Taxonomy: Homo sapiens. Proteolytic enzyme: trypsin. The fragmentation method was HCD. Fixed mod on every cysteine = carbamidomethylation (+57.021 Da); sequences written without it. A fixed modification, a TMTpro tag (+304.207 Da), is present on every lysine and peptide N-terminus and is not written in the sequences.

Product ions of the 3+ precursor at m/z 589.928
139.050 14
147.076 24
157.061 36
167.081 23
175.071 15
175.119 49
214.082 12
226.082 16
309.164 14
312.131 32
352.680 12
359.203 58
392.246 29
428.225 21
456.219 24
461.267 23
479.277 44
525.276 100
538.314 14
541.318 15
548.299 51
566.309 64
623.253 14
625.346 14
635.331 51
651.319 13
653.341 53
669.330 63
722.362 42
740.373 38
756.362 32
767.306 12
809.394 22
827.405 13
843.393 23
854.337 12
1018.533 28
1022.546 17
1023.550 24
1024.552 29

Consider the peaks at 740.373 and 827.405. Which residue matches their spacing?
Observed 87.032, residue mass 87.032, matched to serine (S).

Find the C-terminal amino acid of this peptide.
R = arginine.

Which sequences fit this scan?
SSSSSSSSGSPS[+79.9663]PSR (0.95)

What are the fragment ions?
- 147.08: SS-CO internal
- 157.06: SS-H2O internal
- 175.07: SS internal
- 175.12: y1
- 312.13: y5^2
- 359.20: y3
- 392.25: b1
- 428.23: y4-H3PO4
- 461.27: b2-H2O
- 479.28: b2
- 525.28: y5-H3PO4
- 538.31: a3
- 548.30: b3-H2O
- 566.31: b3
- 623.25: y5
- 625.35: a4
- 635.33: b4-H2O
- 653.34: b4
- 669.33: y7-H3PO4
- 722.36: b5-H2O
- 740.37: b5
- 756.36: y8-H3PO4
- 767.31: y7
- 809.39: b6-H2O
- 827.41: b6
- 843.39: y9-H3PO4
- 854.34: y8

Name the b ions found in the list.
b1, b2, b3, b4, b5 and b6.

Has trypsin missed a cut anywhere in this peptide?
No, none.

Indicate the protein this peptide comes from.
RNA-binding protein with serine-rich domain 1 (RNPS1, Q15287), residues 114 to 128.

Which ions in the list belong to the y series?
y1, y3, y5, y7 and y8.